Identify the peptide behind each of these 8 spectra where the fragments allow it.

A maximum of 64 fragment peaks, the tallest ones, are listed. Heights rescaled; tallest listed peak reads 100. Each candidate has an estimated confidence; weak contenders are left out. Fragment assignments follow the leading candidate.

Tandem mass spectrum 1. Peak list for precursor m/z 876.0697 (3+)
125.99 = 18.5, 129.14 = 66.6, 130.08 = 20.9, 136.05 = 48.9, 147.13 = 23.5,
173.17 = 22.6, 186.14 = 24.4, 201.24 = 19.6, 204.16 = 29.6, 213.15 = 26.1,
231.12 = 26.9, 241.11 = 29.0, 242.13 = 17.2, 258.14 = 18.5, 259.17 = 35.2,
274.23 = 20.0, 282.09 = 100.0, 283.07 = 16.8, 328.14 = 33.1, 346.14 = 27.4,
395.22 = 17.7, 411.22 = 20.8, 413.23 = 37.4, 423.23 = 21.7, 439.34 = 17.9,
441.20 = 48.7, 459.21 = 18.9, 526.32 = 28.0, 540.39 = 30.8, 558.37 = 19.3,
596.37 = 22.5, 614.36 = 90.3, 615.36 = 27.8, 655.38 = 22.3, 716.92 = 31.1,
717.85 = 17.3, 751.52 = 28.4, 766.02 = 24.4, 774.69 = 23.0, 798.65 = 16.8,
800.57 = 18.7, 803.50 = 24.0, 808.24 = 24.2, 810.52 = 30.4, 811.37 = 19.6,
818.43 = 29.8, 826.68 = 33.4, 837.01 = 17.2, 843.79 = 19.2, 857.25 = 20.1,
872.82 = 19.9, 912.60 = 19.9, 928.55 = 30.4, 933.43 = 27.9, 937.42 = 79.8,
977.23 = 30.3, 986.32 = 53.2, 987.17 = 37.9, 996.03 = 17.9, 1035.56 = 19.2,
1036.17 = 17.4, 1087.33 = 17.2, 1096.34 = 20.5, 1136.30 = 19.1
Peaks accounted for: 614.36 y6 | 129.14 y1-H2O | 441.20 b4-H2O | 259.17 b2 | 328.14 b3-H2O | 810.52 y8 | 204.16 y2 | 241.11 b2-H2O | 615.36 y6 iso1 | 346.14 b3 | 231.12 a2 | 766.02 y14^2 | 186.14 y2-H2O | 147.13 y1 | 596.37 y6-H2O | 1096.34 b9 | 811.37 y8 iso1 | 558.37 b5 | 843.79 precursor-H3PO4^3 | 459.21 b4
Suggested sequence: EESLVEELS(ph)PAS(ph)EKKPVPPSEGK
Estimated probability: 0.98
Calculated mass: 2625.1864 Da; Backbone bonds with an ion: 9 of 22; Organism: Homo sapiens

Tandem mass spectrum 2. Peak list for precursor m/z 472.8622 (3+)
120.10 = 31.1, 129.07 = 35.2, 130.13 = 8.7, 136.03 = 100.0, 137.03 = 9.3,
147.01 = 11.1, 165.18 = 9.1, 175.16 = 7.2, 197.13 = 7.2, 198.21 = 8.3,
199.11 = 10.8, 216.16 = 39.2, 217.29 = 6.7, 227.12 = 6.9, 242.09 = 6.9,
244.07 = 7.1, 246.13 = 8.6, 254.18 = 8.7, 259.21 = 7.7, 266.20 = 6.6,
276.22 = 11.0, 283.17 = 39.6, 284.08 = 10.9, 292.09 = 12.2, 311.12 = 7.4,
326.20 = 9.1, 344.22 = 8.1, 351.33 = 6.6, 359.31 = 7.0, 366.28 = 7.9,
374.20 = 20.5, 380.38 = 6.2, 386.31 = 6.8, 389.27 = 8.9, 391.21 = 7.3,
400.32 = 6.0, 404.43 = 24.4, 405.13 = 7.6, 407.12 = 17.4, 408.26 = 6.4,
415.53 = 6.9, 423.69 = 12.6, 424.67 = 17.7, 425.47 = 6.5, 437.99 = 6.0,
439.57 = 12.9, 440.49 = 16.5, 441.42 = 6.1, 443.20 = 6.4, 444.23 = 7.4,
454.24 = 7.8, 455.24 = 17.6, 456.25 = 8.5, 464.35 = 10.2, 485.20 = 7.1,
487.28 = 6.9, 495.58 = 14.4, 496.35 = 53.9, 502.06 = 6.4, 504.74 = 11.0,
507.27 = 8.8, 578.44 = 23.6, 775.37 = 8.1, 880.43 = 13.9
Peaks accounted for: 136.03 immonium Y | 283.17 a2 | 216.16 y2-H3PO4 | 129.07 y1-H2O | 120.10 immonium F | 578.44 y9-H3PO4^2 | 407.12 b6^2 | 440.49 precursor-H3PO4^3 | 880.43 y7-H3PO4 | 147.01 y1 | 504.74 y8-H3PO4^2 | 507.27 y4-H3PO4 | 254.18 y4-H3PO4^2 | 344.22 y3-H3PO4 | 311.12 b2
Suggested sequence: YFQDEEYKS(ph)K
Estimated probability: 0.99
Calculated mass: 1415.5646 Da; Backbone bonds with an ion: 3 of 9; Organism: Homo sapiens

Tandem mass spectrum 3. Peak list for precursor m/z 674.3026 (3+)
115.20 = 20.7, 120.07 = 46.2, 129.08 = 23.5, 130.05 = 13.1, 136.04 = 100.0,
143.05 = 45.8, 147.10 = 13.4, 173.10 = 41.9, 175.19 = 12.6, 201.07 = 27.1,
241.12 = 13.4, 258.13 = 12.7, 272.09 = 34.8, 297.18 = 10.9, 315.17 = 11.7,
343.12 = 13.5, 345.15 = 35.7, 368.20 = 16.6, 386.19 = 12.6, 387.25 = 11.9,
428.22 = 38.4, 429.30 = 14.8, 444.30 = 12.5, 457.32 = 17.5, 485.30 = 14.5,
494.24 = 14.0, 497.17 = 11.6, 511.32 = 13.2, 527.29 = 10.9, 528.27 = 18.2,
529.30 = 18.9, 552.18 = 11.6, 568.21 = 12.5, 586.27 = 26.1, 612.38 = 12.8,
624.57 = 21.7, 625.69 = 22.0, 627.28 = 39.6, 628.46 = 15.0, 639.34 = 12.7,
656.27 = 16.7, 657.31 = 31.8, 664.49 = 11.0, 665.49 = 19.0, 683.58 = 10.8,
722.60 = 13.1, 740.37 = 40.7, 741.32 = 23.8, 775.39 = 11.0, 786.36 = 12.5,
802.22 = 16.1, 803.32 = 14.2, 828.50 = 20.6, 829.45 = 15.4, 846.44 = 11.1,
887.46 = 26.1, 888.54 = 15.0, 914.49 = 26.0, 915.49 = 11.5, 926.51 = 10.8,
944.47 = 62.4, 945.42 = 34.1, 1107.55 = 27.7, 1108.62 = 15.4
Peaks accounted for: 136.04 immonium Y | 944.47 y8 | 120.07 immonium F | 143.05 b2 | 173.10 y3^2 | 740.37 y6 | 627.28 y5 | 428.22 y4-H3PO4 | 345.15 y3 | 272.09 b3 | 945.42 y8 iso1 | 657.31 b8 | 1107.55 y9 | 887.46 y7 | 914.49 b10 | 741.32 y6 iso1 | 129.08 y1-H2O | 115.20 a2 | 529.30 y5-H3PO4 | 528.27 b7 | 457.32 b6 | 1108.62 y9 iso1 | 628.46 y5 iso1 | 888.54 y7 iso1 | 429.30 y4-H3PO4 iso1 | 343.12 b4 | 147.10 y1 | 639.34 b8-H2O | 786.36 b9 | 568.21 b12^2 | 444.30 y7^2 | 315.17 a4 | 915.49 b10 iso1 | 846.44 y8-H3PO4 | 926.51 y18-H3PO4^2 or y8-H2O
Suggested sequence: AAEAGGAEEQYGFLTT(ph)PTK
Estimated probability: 0.95
Calculated mass: 2019.8827 Da; Backbone bonds with an ion: 14 of 18; Organism: Homo sapiens

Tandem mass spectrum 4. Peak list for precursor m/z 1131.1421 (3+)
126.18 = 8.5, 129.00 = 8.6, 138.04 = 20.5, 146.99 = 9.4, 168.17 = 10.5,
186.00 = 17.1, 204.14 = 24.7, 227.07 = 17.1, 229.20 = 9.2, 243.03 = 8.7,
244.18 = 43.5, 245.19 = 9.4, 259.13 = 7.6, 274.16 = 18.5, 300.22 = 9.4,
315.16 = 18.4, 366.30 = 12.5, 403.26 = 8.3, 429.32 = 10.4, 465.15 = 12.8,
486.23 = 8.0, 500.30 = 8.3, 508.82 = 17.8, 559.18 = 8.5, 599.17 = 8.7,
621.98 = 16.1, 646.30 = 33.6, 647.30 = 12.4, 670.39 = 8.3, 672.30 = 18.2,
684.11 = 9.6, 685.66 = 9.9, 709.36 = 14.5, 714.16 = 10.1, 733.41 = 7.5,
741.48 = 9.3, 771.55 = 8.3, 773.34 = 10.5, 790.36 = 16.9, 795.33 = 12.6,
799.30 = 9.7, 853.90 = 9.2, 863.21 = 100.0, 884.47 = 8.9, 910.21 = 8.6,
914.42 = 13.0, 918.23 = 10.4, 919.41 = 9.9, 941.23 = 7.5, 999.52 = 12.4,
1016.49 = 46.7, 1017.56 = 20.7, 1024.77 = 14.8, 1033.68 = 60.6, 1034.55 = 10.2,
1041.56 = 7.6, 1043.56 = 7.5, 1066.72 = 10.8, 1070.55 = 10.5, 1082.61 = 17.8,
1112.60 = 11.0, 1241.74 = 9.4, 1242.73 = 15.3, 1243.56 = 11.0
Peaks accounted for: 863.21 y18^2 | 1016.49 y10 | 244.18 y2 | 646.30 y6 | 1017.56 y10 iso1 | 508.82 y10^2 | 227.07 y2-NH3 or y4^2 | 790.36 y8 | 621.98 y12^2 | 1242.73 y12 | 647.30 y6 iso1 | 1243.56 y12 iso1 | 773.34 y8-NH3 | 429.32 b4 | 919.41 y9 | 146.99 y1 | 243.03 b2 | 599.17 b6 | 500.30 a5 | 1041.56 b10-H3PO4 | 733.41 y7
Suggested sequence: LEEGVAS(ph)DEEAEEAQPGSGPSPEPEGSPPAHPQ
Estimated probability: 0.75
Competing matches: LEEGVASDEEAEEAQPGSGPS(ph)PEPEGSPPAHPQ (0.15); LEEGVASDEEAEEAQPGS(ph)GPSPEPEGSPPAHPQ (0.05)
Organism: Homo sapiens

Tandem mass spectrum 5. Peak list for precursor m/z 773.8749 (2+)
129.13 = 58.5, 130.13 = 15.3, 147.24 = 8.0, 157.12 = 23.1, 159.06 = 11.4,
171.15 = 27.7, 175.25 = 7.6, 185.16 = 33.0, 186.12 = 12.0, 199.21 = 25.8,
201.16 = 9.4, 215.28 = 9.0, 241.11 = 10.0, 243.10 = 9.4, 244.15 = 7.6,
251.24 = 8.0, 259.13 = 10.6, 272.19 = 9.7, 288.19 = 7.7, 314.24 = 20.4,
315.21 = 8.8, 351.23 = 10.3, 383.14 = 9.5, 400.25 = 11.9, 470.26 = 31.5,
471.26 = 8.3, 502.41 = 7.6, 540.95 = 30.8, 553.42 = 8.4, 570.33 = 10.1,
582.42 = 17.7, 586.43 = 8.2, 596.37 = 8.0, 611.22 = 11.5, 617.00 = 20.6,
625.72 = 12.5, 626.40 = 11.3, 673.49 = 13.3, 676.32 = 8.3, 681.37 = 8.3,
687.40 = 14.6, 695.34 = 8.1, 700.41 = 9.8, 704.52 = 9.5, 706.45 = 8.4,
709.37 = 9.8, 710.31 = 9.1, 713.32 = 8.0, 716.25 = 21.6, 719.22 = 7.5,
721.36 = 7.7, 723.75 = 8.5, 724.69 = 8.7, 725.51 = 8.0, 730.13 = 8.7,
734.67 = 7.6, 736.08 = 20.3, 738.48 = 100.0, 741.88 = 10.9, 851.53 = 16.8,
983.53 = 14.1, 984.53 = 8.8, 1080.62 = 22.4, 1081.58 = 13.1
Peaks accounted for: 129.13 y1-H2O | 470.26 y4 | 540.95 y10^2 | 171.15 a2 | 199.21 b2 | 1080.62 y10 | 582.42 y11-H3PO4^2 or y5-NH3 | 983.53 y9 | 1081.58 y10 iso1 | 400.25 y7^2 | 259.13 y2-NH3 | 700.41 y6 | 984.53 y9 iso1 | 471.26 y4 iso1 | 147.24 y1
Suggested sequence: VVST(ph)PPSVTEPPEK
Estimated probability: 0.85
Competing matches: VVS(ph)TPPSVTEPPEK (0.15)
Calculated mass: 1545.7328 Da; Backbone bonds with an ion: 7 of 13; Organism: Homo sapiens

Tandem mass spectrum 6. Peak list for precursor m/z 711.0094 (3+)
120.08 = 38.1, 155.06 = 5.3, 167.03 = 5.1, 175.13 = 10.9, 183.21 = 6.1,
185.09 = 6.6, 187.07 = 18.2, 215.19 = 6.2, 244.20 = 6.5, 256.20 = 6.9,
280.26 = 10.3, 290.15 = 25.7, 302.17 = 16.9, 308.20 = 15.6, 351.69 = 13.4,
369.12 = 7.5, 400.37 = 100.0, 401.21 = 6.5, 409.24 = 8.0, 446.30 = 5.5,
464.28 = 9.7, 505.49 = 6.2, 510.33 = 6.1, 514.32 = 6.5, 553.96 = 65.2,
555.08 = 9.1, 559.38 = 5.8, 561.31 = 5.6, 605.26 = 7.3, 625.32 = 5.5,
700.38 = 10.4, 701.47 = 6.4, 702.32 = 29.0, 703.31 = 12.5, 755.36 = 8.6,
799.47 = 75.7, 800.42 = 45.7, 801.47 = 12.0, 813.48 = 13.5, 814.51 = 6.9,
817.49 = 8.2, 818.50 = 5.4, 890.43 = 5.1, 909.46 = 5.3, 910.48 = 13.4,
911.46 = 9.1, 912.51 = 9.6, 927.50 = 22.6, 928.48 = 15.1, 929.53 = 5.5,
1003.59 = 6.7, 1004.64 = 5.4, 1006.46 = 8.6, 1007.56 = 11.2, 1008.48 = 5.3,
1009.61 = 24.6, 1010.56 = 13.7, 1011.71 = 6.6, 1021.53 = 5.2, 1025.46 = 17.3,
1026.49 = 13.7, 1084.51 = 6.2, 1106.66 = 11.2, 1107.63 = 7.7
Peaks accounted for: 400.37 y7^2 | 799.47 y7 | 553.96 y10^2 | 800.42 y7 iso1 | 120.08 immonium F | 702.32 y6 | 290.15 y2 | 1009.61 y9 | 927.50 b9-H3PO4 | 187.07 b2 | 1025.46 b9 | 928.48 b9-H3PO4 iso1 | 1026.49 b9 iso1 | 1010.56 y9 iso1 | 813.48 b8-H3PO4 | 351.69 y6^2 | 703.31 y6 iso1 | 1106.66 y10 | 175.13 y1 | 700.38 b7-H3PO4 | 464.28 b9-H3PO4^2 | 912.51 y8 | 755.36 b14-H2O^2 or b14-NH3^2 | 1107.63 y10 iso1 | 369.12 b4-H3PO4 | 605.26 y5 | 814.51 b8-H3PO4 iso1 | 505.49 y9^2 | 561.31 b11-H3PO4^2
Suggested sequence: GELS(ph)PSFLNPPLPPSIDDR
Estimated probability: 0.95
Calculated mass: 2130.0035 Da; Backbone bonds with an ion: 9 of 18; Organism: Homo sapiens

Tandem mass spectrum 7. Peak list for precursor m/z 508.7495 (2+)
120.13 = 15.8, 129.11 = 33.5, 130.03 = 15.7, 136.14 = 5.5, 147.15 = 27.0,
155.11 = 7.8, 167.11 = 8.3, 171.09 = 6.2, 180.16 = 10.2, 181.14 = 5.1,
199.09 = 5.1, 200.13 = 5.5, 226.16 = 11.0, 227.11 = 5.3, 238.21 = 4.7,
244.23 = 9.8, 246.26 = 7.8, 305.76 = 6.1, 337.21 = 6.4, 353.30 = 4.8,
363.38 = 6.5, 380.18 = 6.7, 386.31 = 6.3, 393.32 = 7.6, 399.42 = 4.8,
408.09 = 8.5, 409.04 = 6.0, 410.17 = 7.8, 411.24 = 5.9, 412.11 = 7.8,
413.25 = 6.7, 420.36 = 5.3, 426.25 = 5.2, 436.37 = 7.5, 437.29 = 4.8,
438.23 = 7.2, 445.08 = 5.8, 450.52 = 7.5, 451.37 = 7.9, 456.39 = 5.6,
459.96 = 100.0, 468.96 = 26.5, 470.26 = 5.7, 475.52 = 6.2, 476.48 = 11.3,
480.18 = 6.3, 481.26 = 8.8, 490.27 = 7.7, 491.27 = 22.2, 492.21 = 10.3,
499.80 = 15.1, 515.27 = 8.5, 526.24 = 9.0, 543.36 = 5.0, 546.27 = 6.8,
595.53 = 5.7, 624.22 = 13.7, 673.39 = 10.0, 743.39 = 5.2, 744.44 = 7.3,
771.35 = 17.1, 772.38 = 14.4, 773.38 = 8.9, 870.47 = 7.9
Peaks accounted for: 459.96 precursor-H3PO4^2 | 129.11 a1 | 147.15 y1 | 771.35 b6 | 120.13 immonium F | 499.80 precursor-H2O^2 | 624.22 b5 | 226.16 b2-H2O | 673.39 b6-H3PO4 | 244.23 b2 | 526.24 b5-H3PO4 | 773.38 y6 | 870.47 b7 | 246.26 y2 | 490.27 y4-NH3 | 393.32 y3 | 337.21 b6-H3PO4^2 | 743.39 a6
Suggested sequence: RSS(ph)VNFVK
Estimated probability: 0.70
Competing matches: RS(ph)SVNFVK (0.25)
Organism: Homo sapiens

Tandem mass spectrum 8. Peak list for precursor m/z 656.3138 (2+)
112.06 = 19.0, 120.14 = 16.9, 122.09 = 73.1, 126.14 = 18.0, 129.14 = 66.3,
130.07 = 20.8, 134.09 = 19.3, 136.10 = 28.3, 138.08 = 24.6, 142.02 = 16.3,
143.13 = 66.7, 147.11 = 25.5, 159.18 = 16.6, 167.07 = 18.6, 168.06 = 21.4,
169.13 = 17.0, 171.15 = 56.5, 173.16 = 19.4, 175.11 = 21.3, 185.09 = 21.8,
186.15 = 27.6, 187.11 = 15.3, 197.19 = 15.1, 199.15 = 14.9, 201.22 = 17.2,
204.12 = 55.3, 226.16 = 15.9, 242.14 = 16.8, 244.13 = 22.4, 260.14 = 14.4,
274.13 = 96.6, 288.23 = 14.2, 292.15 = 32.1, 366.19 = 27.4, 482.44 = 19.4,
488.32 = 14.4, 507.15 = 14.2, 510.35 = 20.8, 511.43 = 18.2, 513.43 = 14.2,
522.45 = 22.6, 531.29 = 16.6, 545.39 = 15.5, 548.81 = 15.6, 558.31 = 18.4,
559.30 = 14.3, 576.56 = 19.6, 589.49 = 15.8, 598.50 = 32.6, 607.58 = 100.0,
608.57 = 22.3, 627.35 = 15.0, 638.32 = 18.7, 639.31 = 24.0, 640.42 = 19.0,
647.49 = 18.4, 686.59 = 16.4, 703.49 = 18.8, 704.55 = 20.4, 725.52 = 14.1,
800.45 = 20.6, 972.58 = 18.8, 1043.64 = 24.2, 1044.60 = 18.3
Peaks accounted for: 607.58 precursor-H3PO4^2 | 143.13 a2 | 129.14 y1-H2O | 171.15 b2 | 147.11 y1 | 1043.64 y11-H3PO4 | 800.45 y8-H3PO4 | 972.58 y10-H3PO4 | 647.49 precursor-H2O^2 | 1044.60 y11-H3PO4 iso1 | 242.14 b3 | 531.29 y5 | 260.14 y2 | 513.43 y5-H2O
Suggested sequence: AVAGDAS(ph)ESALLK
Estimated probability: 0.80
Competing matches: AVAGDASES(ph)ALLK (0.20)
Organism: Homo sapiens

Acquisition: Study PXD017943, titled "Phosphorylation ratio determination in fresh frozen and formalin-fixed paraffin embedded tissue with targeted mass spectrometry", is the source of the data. The sample under study is from Homo sapiens. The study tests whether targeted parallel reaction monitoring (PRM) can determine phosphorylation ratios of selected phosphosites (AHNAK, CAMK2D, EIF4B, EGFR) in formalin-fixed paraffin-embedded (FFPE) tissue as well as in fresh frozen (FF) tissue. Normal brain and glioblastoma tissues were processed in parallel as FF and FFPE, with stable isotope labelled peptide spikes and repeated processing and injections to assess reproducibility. Tandem mass spectra were obtained on Orbitrap Fusion Lumos. The fragment scans are low resolution (about ±0.5 m/z).